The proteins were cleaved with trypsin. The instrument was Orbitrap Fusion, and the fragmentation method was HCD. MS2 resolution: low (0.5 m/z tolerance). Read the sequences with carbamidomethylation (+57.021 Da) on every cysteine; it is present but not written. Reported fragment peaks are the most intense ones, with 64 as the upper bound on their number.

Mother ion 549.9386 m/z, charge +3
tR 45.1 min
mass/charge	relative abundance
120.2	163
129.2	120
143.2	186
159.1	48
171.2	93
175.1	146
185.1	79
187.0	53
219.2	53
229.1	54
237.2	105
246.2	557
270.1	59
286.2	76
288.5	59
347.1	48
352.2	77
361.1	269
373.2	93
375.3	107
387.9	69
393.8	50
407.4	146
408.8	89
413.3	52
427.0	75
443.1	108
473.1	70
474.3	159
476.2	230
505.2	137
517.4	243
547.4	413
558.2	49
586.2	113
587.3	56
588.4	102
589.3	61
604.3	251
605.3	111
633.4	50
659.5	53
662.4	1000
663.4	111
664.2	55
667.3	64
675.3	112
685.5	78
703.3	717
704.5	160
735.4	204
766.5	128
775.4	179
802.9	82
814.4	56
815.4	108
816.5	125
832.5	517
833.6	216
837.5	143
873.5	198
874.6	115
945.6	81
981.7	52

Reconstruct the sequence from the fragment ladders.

Precursor m/z = 549.9386, charge = 3+, neutral mass = 1646.794 Da.

y series, read from the C-terminus, starting from water plus a proton (19.018):
y1 175.1: +156.1 = R
y2 246.2: +71.1 = A
y3 361.1: +114.9 = D
y4 476.2: +115.1 = D
y5 547.4: +71.2 = A
y6 662.4: +115.0 = D
y7 775.4: +113.0 = L/I
y8 832.5: +57.1 = G
y9 945.6: +113.1 = L/I
Interval from the last y ion to the full peptide (MH+): 702.2 = a stretch of undetermined residues

b series read N-terminus first; origin at a proton (1.007):
b? 505.2: +504.2 = a stretch of undetermined residues
b? 604.3: +99.1 = V
b? 703.3: +99.0 = V
b? 816.5: +113.2 = L/I
b? 873.5: +57.0 = G

That gives <gap 504.2>VVLGLDADDAR; these steps do not settle the rest. Read L as L or I.

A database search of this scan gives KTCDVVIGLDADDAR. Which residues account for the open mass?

Gap 504.2 -> KTC[Carbamidomethyl]D (504.200)
The whole peptide comes to 1646.793 Da, against 1646.794 measured.

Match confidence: very strong
Assignments:
- y1, 175.1
- y2-17, 229.1
- y2, 246.2
- b6^2, 352.2
- y3, 361.1
- b3-17, 373.2
- b7^2, 408.8
- y4, 476.2
- b4, 505.2
- y5, 547.4
- b5, 604.3
- b5 iso1, 605.3
- y6, 662.4
- y6 iso1, 663.4
- b6, 703.3
- b6 iso1, 704.5
- y7, 775.4
- y8-18, 814.4
- y8-17, 815.4
- b7, 816.5
- y8, 832.5
- y8 iso1, 833.6
- b8, 873.5
- b8 iso1, 874.6
- y9, 945.6